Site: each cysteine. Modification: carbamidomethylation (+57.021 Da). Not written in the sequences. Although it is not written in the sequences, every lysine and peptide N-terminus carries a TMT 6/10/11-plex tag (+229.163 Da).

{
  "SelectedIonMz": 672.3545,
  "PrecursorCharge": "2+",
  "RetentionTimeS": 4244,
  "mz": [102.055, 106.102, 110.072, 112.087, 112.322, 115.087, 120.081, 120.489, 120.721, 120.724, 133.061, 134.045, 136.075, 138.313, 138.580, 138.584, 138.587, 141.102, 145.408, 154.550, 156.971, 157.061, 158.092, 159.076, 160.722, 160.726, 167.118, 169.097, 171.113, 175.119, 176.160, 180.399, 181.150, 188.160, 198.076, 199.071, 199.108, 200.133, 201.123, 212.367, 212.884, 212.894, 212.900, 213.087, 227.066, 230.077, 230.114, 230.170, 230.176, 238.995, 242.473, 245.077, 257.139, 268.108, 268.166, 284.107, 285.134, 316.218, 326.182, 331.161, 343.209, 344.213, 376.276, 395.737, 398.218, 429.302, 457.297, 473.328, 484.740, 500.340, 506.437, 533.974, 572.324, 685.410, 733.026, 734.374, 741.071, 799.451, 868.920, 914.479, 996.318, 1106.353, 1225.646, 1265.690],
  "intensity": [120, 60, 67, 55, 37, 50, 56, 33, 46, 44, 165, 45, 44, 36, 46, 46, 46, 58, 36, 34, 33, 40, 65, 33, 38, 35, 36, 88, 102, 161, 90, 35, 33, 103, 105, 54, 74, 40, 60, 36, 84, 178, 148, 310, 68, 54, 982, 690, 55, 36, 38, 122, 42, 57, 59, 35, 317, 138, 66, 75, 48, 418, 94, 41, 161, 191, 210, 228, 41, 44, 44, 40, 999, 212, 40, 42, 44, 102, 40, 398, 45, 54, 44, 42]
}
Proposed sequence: NIDINDVTPN
Probability correct: 0.99
Chemical formula: C54[13C]4H95N14[15N]O21 | Calculated mass: 1342.6931 Da | Matched intensity: 54% | From protein: 26S proteasome regulatory subunit 8 (Rpt6, O18413) | Protein positions: 101-110 | Organism: Drosophila melanogaster | Neutral mass: 1342.694 Da | Order taken from the database: none
Assignments: 133.061 y1, 171.113 TP-CO internal, 199.108 TP internal, 201.123 VT internal, 213.087 y2-NH3, 230.077 ND internal, 230.114 y2, 230.170 cleaved tag, 316.218 a1, 331.161 y3, 344.213 b1, 429.302 a2, 457.297 b2, 572.324 b3, 685.410 b4, 799.451 b5, 914.479 b6

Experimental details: Species of origin: Drosophila melanogaster. Sample details: material: whole embryos; time: 3-5 h after egg laying (post-MZT); extract: iPOND streptavidin pull-down of EdU-labelled nascent chromatin; multiplexed conditions: EdU pulse and thymidine chase replicates. The proteins had been digested by trypsin. Fragmentation type: HCD.